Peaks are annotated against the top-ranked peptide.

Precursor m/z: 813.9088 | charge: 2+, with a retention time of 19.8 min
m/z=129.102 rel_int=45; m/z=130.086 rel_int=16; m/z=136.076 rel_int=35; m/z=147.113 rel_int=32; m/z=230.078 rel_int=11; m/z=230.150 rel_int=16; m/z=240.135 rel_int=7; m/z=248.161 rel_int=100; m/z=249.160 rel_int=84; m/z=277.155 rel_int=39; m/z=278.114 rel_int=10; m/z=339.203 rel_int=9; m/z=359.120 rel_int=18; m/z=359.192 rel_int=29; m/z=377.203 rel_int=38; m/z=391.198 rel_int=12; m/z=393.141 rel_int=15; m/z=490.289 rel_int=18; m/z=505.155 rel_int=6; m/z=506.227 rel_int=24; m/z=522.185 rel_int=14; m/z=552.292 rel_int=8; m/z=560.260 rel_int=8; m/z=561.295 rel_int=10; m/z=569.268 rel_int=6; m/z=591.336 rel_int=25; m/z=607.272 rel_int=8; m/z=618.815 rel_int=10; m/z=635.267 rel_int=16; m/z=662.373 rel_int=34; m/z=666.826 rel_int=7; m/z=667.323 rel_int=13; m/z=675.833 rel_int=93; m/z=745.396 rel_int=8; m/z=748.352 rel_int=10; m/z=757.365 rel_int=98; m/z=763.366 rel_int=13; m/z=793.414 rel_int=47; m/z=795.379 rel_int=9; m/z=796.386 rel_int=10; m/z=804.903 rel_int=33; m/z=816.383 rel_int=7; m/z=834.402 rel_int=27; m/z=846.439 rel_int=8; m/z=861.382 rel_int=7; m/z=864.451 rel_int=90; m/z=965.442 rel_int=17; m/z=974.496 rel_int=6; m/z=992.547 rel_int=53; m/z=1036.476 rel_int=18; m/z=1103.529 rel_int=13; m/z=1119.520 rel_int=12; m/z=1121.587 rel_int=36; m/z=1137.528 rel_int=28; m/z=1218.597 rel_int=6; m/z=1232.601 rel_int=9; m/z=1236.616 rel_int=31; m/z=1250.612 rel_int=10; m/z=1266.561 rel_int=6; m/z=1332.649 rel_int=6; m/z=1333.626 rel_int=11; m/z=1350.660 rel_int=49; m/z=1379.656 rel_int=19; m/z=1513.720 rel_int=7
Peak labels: 147.11 y1 +K | 248.16 y2 +T | 377.20 y3 +E | 490.29 y4 +I | 591.34 y5 +T | 662.37 y6 +A | 793.41 y7 +M | 864.45 y8 +A | 992.55 y9 +K | 1121.59 y10 +E | 561.30 y10(2+) | 1236.62 y11 +D | 618.82 y11(2+) | 1350.66 y12 +N | 675.83 y12(2+) | 1513.72 y13 +Y | 757.37 y13(2+) | 277.16 b2 +IY | 391.20 b3 +N | 506.23 b4 +D | 635.27 b5 +E | 763.37 b6 +K | 834.40 b7 +A | 965.44 b8 +M | 1036.48 b9 +A | 1137.53 b10 +T | 569.27 b10(2+) | 1250.61 b11 +I | 1379.66 b12 +E | 129.10 y1-18 | 130.09 y1-17 | 230.15 y2-18 | 359.19 y3-18 | 846.44 y8-18 | 552.29 y10-18(2+) | 1218.60 y11-18 | 1332.65 y12-18 | 1333.63 y12-17 | 666.83 y12-18(2+) | 667.32 y12-17(2+) | 816.38 b7-18 | 1119.52 b10-18 | 560.26 b10-18(2+) | 1232.60 b11-18 | 249.16 a2 | 607.27 a5 | 804.90 precursor-18(2+) | 230.08 int(ND) | 278.11 int(YN) | 359.12 int(NDE) | 393.14 int(YND) | 522.19 int(YNDE) | 136.08 Y immonium
Possible peptides:
1. IYNDEKAMATIETK (prob. 0.99)
PTMs: none
Chemical formula: C70H115N17O25S
Calculated mass: 1625.7971 Da
Precursor mass error: +3.7 ppm
Matched intensity: 94%
Bond coverage: 13 of 13
Protein: Small ribosomal subunit protein eS24 (rps24e, P61193)
Location: 70-83
Species: Methanococcus maripaludis
Observed mass: 1625.803 Da

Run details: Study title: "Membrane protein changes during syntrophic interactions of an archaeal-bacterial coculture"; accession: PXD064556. Species in the dataset: Nitratidesulfovibrio vulgaris str. Hildenborough and Methanococcus maripaludis S2. Conditions of this sample: treatment: monoculture; material: whole cells; medium: CCMA medium, anaerobic, 37 °C; time: stationary phase. The sample was digested using trypsin. Acquired on Orbitrap Exploris 480 with HCD.